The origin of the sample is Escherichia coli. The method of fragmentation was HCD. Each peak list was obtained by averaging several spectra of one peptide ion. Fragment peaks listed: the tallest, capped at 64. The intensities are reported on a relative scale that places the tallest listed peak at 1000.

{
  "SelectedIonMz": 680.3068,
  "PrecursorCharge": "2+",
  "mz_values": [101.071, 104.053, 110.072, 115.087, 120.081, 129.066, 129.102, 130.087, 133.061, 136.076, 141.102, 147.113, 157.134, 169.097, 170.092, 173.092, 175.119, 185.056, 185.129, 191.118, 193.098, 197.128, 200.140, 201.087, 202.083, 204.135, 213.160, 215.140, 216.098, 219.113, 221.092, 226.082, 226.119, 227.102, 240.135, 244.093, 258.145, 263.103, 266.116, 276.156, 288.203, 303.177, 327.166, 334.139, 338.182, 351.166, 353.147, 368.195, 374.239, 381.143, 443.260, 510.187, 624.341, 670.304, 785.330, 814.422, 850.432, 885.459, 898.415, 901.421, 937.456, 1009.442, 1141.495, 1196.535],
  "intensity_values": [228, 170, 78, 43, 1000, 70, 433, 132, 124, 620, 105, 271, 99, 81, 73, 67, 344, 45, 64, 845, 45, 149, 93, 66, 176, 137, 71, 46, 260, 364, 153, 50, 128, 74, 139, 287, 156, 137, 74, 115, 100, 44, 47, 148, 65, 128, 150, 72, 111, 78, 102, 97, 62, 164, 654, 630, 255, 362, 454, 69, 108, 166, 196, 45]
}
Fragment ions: 147.113 y1+ +K, 204.135 y2+ +G, 374.239 y4+ +GL, 624.341 y6+ +SY, 850.432 y8+ +PE, 937.456 y9+ +S, 1196.535 y12+ +GSD, 221.092 b2+ +YG, 510.187 b5+ +SDS, 129.102 y1-H2O+, 130.087 y1-NH3+, 193.098 a2+, 136.076 imm Y
Best hit: YGSDSPESYGLGK
Est. probability: 99%
Mods: none
Calculated monoisotopic mass: 1358.5990 Da
Share of listed intensity explained: 21%
Backbone bonds with an ion: 8 of 12
Organism: Escherichia coli
Residues whose order the peaks leave open: S3-D4, P6-E7, S8-Y9, G10-L11